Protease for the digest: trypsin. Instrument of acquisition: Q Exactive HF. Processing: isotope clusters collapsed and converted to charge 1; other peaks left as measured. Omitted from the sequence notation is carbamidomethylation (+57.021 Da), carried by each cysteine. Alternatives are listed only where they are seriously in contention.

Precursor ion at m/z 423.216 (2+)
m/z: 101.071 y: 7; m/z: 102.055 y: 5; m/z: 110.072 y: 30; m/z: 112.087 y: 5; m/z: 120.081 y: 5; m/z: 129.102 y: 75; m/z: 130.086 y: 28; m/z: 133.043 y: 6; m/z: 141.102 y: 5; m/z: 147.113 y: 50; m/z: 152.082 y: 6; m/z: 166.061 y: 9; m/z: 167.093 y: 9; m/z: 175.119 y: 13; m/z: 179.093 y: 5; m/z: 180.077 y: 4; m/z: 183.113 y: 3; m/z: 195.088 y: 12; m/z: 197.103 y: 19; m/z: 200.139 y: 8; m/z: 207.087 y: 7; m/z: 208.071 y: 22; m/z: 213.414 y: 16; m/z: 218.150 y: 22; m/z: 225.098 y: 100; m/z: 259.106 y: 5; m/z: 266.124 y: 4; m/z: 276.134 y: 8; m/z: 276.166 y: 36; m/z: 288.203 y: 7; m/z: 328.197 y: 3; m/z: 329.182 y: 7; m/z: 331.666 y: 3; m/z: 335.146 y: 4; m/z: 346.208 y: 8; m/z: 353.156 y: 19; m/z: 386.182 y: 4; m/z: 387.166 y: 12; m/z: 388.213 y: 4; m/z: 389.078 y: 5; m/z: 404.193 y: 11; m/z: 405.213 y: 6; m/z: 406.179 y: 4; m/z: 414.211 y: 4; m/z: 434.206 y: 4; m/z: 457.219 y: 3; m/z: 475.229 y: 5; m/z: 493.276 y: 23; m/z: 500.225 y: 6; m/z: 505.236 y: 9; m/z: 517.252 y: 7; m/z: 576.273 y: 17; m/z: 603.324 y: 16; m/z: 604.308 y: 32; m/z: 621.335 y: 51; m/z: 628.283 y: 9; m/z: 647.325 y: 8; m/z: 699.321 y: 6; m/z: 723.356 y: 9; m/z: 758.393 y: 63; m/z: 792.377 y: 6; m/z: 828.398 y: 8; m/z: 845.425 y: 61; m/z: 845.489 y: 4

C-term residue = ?
Lysine [K].

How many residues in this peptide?
7 residues in total.

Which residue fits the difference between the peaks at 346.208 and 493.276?
The gap is 147.068, which matches phenylalanine (F), residue mass 147.068.

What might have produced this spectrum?
SHQFQAK (very high)

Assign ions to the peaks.
- imm Q, 101.071
- imm H, 110.072
- imm F, 120.081
- y(1)-H2O, 129.102
- y(1)-NH3, 130.086
- y(1), 147.113
- a(2), 197.103
- y(2)-H2O, 200.139
- b(2)-H2O, 207.087
- y(2), 218.150
- b(2), 225.098
- internal HQ, 266.124
- internal QF, 276.134
- y(3)-H2O, 328.197
- y(3)-NH3, 329.182
- b(3)-H2O, 335.146
- y(3), 346.208
- b(3), 353.156
- internal QFQ, 404.193
- parent-H2O^2+, 414.211
- internal QFQA, 475.229
- y(4), 493.276
- b(4), 500.225
- y(5)-NH3, 604.308
- y(5), 621.335
- b(5), 628.283
- b(6), 699.321
- y(6), 758.393
- parent, 845.425

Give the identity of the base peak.
At m/z 225.098: b(2), corresponding to the first 2 residues (SH), charge 1+.

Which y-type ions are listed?
y1, y2, y3, y4, y5 and y6.

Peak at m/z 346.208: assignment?
m/z 346.208 is labelled y(3), which refers to the last 3 residues (QAK), charge 1+.

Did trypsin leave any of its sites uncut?
None.